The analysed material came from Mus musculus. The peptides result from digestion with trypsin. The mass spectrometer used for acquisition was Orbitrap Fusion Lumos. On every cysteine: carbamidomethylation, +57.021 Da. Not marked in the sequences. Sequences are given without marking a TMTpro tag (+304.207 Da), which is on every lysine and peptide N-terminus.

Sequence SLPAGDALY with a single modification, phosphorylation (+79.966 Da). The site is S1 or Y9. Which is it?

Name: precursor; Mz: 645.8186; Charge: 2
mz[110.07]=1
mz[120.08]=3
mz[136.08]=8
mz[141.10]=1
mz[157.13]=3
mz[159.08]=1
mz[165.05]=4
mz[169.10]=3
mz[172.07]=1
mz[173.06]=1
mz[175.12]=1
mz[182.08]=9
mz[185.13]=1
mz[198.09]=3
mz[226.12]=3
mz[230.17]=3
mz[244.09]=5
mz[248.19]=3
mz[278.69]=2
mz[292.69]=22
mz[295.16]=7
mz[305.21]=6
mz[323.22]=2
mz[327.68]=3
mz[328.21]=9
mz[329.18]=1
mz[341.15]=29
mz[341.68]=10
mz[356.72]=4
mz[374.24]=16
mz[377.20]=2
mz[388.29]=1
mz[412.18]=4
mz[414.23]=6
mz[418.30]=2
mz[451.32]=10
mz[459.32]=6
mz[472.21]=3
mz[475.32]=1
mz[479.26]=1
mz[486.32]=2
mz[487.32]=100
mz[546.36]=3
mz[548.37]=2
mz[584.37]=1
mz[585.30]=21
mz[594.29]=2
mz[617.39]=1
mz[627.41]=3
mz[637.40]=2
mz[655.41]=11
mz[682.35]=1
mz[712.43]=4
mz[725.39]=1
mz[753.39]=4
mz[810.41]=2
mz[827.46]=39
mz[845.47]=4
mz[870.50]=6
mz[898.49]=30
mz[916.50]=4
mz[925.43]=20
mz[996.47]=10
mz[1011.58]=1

Site assignment: S1 (S(ph)LPAGDALY). S1, not Y9, is consistent with b2 at 585.30, b6 at 925.43 and b7 at 996.47.

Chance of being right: 0.99
Annotation:
- 136.08: immonium Y
- 141.10: int(PA-CO)
- 157.13: int(AL-CO)
- 169.10: int(PA)
- 173.06: int(GD)
- 182.08: y1
- 185.13: int(AL)
- 226.12: int(PAG)
- 244.09: int(AGD)
- 295.16: y2
- 305.21: tag ion
- 341.15: int(PAGD)
- 412.18: int(PAGDA)
- 472.21: b1
- 487.32: b2-H3PO4
- 584.37: b3-H3PO4
- 585.30: b2
- 655.41: b4-H3PO4
- 682.35: b3
- 712.43: b5-H3PO4
- 725.39: a4
- 753.39: b4
- 810.41: b5
- 827.46: b6-H3PO4
- 898.49: b7-H3PO4
- 925.43: b6
- 996.47: b7
- 1011.58: b8-H3PO4